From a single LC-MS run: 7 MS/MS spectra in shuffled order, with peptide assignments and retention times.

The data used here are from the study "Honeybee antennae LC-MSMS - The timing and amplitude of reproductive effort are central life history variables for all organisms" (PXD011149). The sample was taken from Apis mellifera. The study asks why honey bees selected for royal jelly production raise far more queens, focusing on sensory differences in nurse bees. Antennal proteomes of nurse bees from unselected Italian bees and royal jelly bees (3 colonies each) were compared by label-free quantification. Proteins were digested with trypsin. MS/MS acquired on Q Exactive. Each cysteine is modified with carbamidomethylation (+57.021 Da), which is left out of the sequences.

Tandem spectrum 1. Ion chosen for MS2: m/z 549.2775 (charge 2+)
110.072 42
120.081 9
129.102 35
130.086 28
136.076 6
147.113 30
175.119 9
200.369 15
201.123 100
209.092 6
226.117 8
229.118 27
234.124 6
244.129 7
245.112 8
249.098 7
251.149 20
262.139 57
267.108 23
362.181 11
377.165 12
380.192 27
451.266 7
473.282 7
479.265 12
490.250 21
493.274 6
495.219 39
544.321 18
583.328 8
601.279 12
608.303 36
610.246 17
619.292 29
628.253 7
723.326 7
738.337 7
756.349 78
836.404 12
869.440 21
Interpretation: DILHELDDK, 0.99
Ions assigned:
110.072 42 <H immonium>
120.081 9 <unassigned>
129.102 35 <y1-H2O+>
130.086 28 <y1-NH3+>
136.076 6 <unassigned>
147.113 30 <y1+>
175.119 9 <unassigned>
200.369 15 <unassigned>
201.123 100 <a2+>
209.092 6 <unassigned>
226.117 8 <unassigned>
229.118 27 <b2+>
234.124 6 <unassigned>
244.129 7 <y2-H2O+>
245.112 8 <y2-NH3+>
249.098 7 <int(HE-H2O)>
251.149 20 <int(LH)>
262.139 57 <y2+>
267.108 23 <int(HE)>
362.181 11 <int(LHE-H2O)>
377.165 12 <y3+>
380.192 27 <int(LHE)>
451.266 7 <a4+>
473.282 7 <unassigned>
479.265 12 <b4+>
490.250 21 <y4+>
493.274 6 <int(ILHE)>
495.219 39 <int(HELD)>
544.321 18 <unassigned>
583.328 8 <unassigned>
601.279 12 <y5-H2O+>
608.303 36 <b5+>
610.246 17 <unassigned>
619.292 29 <y5+>
628.253 7 <unassigned>
723.326 7 <unassigned>
738.337 7 <y6-H2O+>
756.349 78 <y6+>
836.404 12 <unassigned>
869.440 21 <y7+>
RT: 39.3 min

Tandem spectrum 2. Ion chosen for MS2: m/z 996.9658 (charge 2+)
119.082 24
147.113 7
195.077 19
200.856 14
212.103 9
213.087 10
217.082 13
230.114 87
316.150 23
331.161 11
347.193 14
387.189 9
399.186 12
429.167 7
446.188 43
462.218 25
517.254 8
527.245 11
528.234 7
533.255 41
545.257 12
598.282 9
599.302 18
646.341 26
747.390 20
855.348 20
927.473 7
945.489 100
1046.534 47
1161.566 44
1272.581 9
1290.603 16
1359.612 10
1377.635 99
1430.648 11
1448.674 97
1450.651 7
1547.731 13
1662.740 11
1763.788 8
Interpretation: TQTDVASEDTPTTLADAEK, 0.99
Ions assigned:
119.082 24 <unassigned>
147.113 7 <y1+>
195.077 19 <unassigned>
200.856 14 <unassigned>
212.103 9 <b2-H2O+>
213.087 10 <b2-NH3+>
217.082 13 <int(TD)>
230.114 87 <b2+>
316.150 23 <int(TDV)>
331.161 11 <b3+>
347.193 14 <y3+>
387.189 9 <int(TDVA)>
399.186 12 <unassigned>
429.167 7 <b4-NH3+>
446.188 43 <b4+>
462.218 25 <y4+>
517.254 8 <unassigned>
527.245 11 <b5-H2O+>
528.234 7 <b5-NH3+>
533.255 41 <y5+>
545.257 12 <b5+>
598.282 9 <b6-H2O+>
599.302 18 <int(PTTLAD)>
646.341 26 <y6+>
747.390 20 <y7+>
855.348 20 <unassigned>
927.473 7 <y9-H2O+>
945.489 100 <y9+>
1046.534 47 <y10+>
1161.566 44 <y11+>
1272.581 9 <unassigned>
1290.603 16 <y12+>
1359.612 10 <unassigned>
1377.635 99 <y13+>
1430.648 11 <unassigned>
1448.674 97 <y14+>
1450.651 7 <unassigned>
1547.731 13 <y15+>
1662.740 11 <unassigned>
1763.788 8 <unassigned>
RT: 26.0 min

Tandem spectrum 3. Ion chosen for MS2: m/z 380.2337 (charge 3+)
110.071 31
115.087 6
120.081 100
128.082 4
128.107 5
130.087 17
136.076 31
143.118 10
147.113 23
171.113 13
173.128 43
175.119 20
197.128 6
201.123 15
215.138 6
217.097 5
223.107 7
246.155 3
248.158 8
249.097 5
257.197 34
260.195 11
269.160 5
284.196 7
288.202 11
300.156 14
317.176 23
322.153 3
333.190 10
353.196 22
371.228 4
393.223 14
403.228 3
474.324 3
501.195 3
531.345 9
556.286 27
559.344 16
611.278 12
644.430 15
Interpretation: VLASFFIITK, 0.98
Ions assigned:
110.071 31 <unassigned>
115.087 6 <unassigned>
120.081 100 <F immonium>
128.082 4 <unassigned>
128.107 5 <unassigned>
130.087 17 <y1-NH3+>
136.076 31 <unassigned>
143.118 10 <unassigned>
147.113 23 <y1+>
171.113 13 <unassigned>
173.128 43 <unassigned>
175.119 20 <unassigned>
197.128 6 <unassigned>
201.123 15 <unassigned>
215.138 6 <unassigned>
217.097 5 <unassigned>
223.107 7 <unassigned>
246.155 3 <unassigned>
248.158 8 <y2+>
249.097 5 <unassigned>
257.197 34 <unassigned>
260.195 11 <unassigned>
269.160 5 <unassigned>
284.196 7 <b3+>
288.202 11 <unassigned>
300.156 14 <unassigned>
317.176 23 <unassigned>
322.153 3 <unassigned>
333.190 10 <unassigned>
353.196 22 <unassigned>
371.228 4 <b4+>
393.223 14 <unassigned>
403.228 3 <unassigned>
474.324 3 <y4+>
501.195 3 <unassigned>
531.345 9 <unassigned>
556.286 27 <unassigned>
559.344 16 <unassigned>
611.278 12 <unassigned>
644.430 15 <unassigned>
RT: 29.7 min

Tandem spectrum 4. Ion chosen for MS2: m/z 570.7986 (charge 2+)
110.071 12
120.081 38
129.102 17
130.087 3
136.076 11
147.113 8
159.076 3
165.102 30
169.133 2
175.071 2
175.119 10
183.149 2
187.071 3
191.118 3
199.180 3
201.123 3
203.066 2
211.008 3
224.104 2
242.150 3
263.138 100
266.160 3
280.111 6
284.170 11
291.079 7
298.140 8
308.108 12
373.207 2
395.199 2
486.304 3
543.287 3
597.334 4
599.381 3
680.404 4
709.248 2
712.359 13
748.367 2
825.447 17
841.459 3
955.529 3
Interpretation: DSILDIAEHK, 0.99
Ions assigned:
110.071 12 <H immonium>
120.081 38 <unassigned>
129.102 17 <y1-H2O+>
130.087 3 <y1-NH3+>
136.076 11 <unassigned>
147.113 8 <y1+>
159.076 3 <unassigned>
165.102 30 <unassigned>
169.133 2 <unassigned>
175.071 2 <a2+>
175.119 10 <unassigned>
183.149 2 <unassigned>
187.071 3 <unassigned>
191.118 3 <unassigned>
199.180 3 <unassigned>
201.123 3 <unassigned>
203.066 2 <b2+>
211.008 3 <unassigned>
224.104 2 <unassigned>
242.150 3 <unassigned>
263.138 100 <unassigned>
266.160 3 <y2-H2O+>
280.111 6 <unassigned>
284.170 11 <y2+>
291.079 7 <unassigned>
298.140 8 <b3-H2O+>
308.108 12 <unassigned>
373.207 2 <unassigned>
395.199 2 <y3-H2O+>
486.304 3 <unassigned>
543.287 3 <unassigned>
597.334 4 <y5+>
599.381 3 <unassigned>
680.404 4 <unassigned>
709.248 2 <unassigned>
712.359 13 <y6+>
748.367 2 <unassigned>
825.447 17 <y7+>
841.459 3 <unassigned>
955.529 3 <unassigned>
RT: 39.0 min

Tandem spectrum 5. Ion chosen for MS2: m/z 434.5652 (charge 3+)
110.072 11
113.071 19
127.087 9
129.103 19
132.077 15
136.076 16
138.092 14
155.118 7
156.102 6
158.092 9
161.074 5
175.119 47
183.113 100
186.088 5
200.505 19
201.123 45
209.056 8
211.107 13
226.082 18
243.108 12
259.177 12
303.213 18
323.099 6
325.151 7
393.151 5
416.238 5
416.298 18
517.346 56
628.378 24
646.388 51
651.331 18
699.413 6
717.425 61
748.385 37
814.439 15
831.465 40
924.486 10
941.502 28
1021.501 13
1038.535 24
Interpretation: EVNQNAETLKR, 0.99
Ions assigned:
110.072 11 <unassigned>
113.071 19 <unassigned>
127.087 9 <unassigned>
129.103 19 <unassigned>
132.077 15 <unassigned>
136.076 16 <unassigned>
138.092 14 <unassigned>
155.118 7 <unassigned>
156.102 6 <unassigned>
158.092 9 <y1-NH3+>
161.074 5 <unassigned>
175.119 47 <y1+>
183.113 100 <unassigned>
186.088 5 <int(NA)>
200.505 19 <unassigned>
201.123 45 <a2+>
209.056 8 <unassigned>
211.107 13 <b2-H2O+>
226.082 18 <unassigned>
243.108 12 <int(NQ)>
259.177 12 <y4++>
303.213 18 <y2+>
323.099 6 <unassigned>
325.151 7 <b3-H2O+>
393.151 5 <unassigned>
416.238 5 <y7++>
416.298 18 <y3+>
517.346 56 <y4+>
628.378 24 <y5-H2O+>
646.388 51 <y5+>
651.331 18 <unassigned>
699.413 6 <y6-H2O+>
717.425 61 <y6+>
748.385 37 <unassigned>
814.439 15 <y7-NH3+>
831.465 40 <y7+>
924.486 10 <unassigned>
941.502 28 <unassigned>
1021.501 13 <unassigned>
1038.535 24 <unassigned>
RT: 9.1 min

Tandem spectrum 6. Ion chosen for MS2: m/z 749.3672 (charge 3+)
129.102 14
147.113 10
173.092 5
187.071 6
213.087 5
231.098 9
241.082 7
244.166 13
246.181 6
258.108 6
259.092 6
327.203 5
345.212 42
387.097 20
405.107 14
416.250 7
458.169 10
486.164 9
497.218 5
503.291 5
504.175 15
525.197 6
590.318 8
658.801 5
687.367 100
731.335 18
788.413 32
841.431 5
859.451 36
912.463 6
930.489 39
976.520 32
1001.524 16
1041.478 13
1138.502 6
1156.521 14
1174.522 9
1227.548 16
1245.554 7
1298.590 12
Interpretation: EENKKEETADAAAATPSSAPTK, 0.99
Ions assigned:
129.102 14 <y1-H2O+>
147.113 10 <y1+>
173.092 5 <int(TA)>
187.071 6 <int(AD)>
213.087 5 <unassigned>
231.098 9 <a2+>
241.082 7 <b2-H2O+>
244.166 13 <unassigned>
246.181 6 <unassigned>
258.108 6 <int(ADA)>
259.092 6 <b2+>
327.203 5 <y3-H2O+>
345.212 42 <y3+>
387.097 20 <unassigned>
405.107 14 <unassigned>
416.250 7 <y4+>
458.169 10 <unassigned>
486.164 9 <unassigned>
497.218 5 <unassigned>
503.291 5 <unassigned>
504.175 15 <unassigned>
525.197 6 <unassigned>
590.318 8 <y6+>
658.801 5 <b12++>
687.367 100 <y7+>
731.335 18 <unassigned>
788.413 32 <y8+>
841.431 5 <unassigned>
859.451 36 <y9+>
912.463 6 <unassigned>
930.489 39 <y10+>
976.520 32 <unassigned>
1001.524 16 <y11+>
1041.478 13 <b9-H2O+>
1138.502 6 <unassigned>
1156.521 14 <b10-H2O+>
1174.522 9 <b10+>
1227.548 16 <b11-H2O+>
1245.554 7 <b11+>
1298.590 12 <b12-H2O+>
RT: 11.4 min

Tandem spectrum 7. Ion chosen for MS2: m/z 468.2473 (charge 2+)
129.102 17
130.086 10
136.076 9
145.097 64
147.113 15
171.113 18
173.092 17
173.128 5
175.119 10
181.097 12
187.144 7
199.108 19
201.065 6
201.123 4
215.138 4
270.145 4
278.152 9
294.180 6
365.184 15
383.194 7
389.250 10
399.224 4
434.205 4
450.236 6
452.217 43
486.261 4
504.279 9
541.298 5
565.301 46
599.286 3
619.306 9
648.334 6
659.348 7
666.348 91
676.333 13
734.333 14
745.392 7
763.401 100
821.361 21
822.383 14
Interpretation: TAPTISSMK, 0.99
Ions assigned:
129.102 17 <y1-H2O+>
130.086 10 <y1-NH3+>
136.076 9 <unassigned>
145.097 64 <a2+>
147.113 15 <y1+>
171.113 18 <int(PT-CO)>
173.092 17 <b2+>
173.128 5 <int(IS-CO)>
175.119 10 <unassigned>
181.097 12 <int(PT-H2O)>
187.144 7 <int(TI-CO)>
199.108 19 <int(PT)>
201.065 6 <unassigned>
201.123 4 <int(IS)>
215.138 4 <int(TI)>
270.145 4 <b3+>
278.152 9 <y2+>
294.180 6 <unassigned>
365.184 15 <y3+>
383.194 7 <unassigned>
389.250 10 <unassigned>
399.224 4 <int(PTIS)>
434.205 4 <y4-H2O+>
450.236 6 <unassigned>
452.217 43 <y4+>
486.261 4 <unassigned>
504.279 9 <unassigned>
541.298 5 <unassigned>
565.301 46 <y5+>
599.286 3 <unassigned>
619.306 9 <unassigned>
648.334 6 <y6-H2O+>
659.348 7 <unassigned>
666.348 91 <y6+>
676.333 13 <unassigned>
734.333 14 <unassigned>
745.392 7 <y7-H2O+>
763.401 100 <y7+>
821.361 21 <unassigned>
822.383 14 <unassigned>
RT: 12.1 min